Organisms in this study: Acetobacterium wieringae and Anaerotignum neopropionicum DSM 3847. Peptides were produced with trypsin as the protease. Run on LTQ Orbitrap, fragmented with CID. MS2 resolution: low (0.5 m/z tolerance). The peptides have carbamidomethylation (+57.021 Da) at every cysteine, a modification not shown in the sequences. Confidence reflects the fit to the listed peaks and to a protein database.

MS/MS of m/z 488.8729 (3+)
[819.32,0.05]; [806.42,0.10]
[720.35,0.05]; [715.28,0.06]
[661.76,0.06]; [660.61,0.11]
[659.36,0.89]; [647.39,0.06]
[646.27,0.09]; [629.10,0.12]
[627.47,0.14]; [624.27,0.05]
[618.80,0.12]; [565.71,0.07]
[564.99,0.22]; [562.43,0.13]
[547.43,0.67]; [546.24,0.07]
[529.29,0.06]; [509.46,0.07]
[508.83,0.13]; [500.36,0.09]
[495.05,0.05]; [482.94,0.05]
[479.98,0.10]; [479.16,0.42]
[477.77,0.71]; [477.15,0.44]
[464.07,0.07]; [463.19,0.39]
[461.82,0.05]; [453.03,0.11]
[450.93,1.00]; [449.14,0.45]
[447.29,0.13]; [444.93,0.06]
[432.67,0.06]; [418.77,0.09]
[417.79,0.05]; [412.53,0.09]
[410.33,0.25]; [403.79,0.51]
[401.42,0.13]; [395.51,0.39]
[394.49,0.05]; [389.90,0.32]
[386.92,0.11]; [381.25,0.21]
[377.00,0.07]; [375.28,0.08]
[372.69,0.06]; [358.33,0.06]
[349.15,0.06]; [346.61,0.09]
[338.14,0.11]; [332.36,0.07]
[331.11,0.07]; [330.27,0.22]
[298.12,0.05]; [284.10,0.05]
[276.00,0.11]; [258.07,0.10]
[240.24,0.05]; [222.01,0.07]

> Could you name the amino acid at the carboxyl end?
R (arginine).

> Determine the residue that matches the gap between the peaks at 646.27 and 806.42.
It works out to 160.15, which fits cysteine (C) with carbamidomethylation (residue mass 160.03).

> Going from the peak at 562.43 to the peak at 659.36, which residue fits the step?
The two peaks differ by 96.93; this matches proline (P), residue mass 97.05.

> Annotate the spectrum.
m/z 449.14: y4
m/z 562.43: y5
m/z 659.36: y6
m/z 330.27: y6++
m/z 819.32: y7
m/z 410.33: y7++
m/z 479.16: y8++
m/z 547.43: y9++
m/z 627.47: y10++
m/z 418.77: y10+++
m/z 450.93: y11+++
m/z 646.27: b5
m/z 806.42: b6
m/z 403.79: b6++
m/z 508.83: b8++

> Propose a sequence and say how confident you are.
NPCHHCPIGCGR
Match probability: 99%

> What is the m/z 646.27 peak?
The peak at m/z 646.27 belongs to b5, i.e. the first 5 residues (NPCHH), charge 1+.

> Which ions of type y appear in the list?
y4, y5, y6, y7, y8, y9, y10 and y11.

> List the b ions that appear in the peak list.
b5, b6 and b8.